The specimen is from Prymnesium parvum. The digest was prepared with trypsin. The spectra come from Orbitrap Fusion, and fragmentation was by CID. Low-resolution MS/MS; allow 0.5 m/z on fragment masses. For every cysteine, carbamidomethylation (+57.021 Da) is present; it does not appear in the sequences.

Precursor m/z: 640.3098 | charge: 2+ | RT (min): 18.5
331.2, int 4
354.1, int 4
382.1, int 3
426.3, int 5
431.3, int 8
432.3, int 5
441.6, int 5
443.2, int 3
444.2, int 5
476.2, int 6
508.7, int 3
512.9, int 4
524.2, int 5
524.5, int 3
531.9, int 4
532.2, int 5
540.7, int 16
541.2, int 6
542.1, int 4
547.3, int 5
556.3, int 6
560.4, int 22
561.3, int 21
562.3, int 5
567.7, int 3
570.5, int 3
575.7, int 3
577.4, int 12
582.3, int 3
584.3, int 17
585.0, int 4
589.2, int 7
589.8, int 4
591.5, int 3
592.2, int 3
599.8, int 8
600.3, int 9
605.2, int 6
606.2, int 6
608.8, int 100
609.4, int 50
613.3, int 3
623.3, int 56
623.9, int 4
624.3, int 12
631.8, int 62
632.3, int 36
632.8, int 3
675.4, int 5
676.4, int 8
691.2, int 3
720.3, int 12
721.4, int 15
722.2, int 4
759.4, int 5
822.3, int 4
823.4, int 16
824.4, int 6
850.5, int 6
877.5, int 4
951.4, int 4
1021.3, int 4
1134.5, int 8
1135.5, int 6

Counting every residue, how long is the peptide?
Peptide length = 11 residues.

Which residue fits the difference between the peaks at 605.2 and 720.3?
The gap amounts to 115.1; the matching residue is aspartate (D) at residue mass 115.0.

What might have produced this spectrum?
LSEKM(+15.99)DEGNLK [0.98]

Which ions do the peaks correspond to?
431.3 = y4, 540.7 = y9²⁺, 560.4 = y5, 577.4 = a5, 605.2 = b5, 631.8 = parent-H2O²⁺, 632.3 = parent-NH3²⁺, 675.4 = y6, 720.3 = b6, 822.3 = y7

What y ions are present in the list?
y4, y5, y6, y7 and y9.